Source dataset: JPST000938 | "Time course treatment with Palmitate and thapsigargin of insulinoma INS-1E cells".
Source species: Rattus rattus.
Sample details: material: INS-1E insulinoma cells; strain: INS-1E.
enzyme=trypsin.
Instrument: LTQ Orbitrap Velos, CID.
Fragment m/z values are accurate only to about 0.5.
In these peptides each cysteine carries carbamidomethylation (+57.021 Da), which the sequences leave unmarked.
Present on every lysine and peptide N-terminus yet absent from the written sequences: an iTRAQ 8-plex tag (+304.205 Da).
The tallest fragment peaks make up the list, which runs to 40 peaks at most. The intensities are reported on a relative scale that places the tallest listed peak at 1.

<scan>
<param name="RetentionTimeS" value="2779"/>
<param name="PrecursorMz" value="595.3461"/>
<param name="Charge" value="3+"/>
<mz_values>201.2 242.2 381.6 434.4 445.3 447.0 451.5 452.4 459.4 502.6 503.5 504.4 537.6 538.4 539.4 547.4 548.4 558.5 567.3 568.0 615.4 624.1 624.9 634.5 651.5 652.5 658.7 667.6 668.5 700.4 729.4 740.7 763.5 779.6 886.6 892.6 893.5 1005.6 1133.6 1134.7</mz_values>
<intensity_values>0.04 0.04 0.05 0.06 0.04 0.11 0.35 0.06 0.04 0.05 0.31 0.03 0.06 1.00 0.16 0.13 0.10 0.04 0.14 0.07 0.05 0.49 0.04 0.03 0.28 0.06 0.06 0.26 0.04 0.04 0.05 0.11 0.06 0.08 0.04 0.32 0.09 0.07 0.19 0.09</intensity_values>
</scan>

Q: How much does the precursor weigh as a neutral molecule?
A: First m/z − 1.00728, then × 3: 1783.016 Da.

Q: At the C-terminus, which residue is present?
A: Lysine [K].

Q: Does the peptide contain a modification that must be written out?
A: No, none to report.

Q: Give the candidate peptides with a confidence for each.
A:
#1 EISEELQISK 0.99

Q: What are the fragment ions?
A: y1 451.5, y2 538.4, y3 651.5, y4 779.6, b2 547.4, b3 634.5, b4 763.5, b5 892.6, b6 1005.6, b6^2+ 503.5, b7 1133.6, b8^2+ 624.1, b9^2+ 667.6, y6-H2O^2+ 502.6, b7-H2O^2+ 558.5, b9-H2O^2+ 658.7, b5^2+ or y5^2+ 447.0, y1 iso1 452.4, y2 iso1 539.4, y3 iso1 652.5, b5 iso1 893.5, b7 iso1 1134.7

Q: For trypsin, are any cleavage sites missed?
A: Count: 0.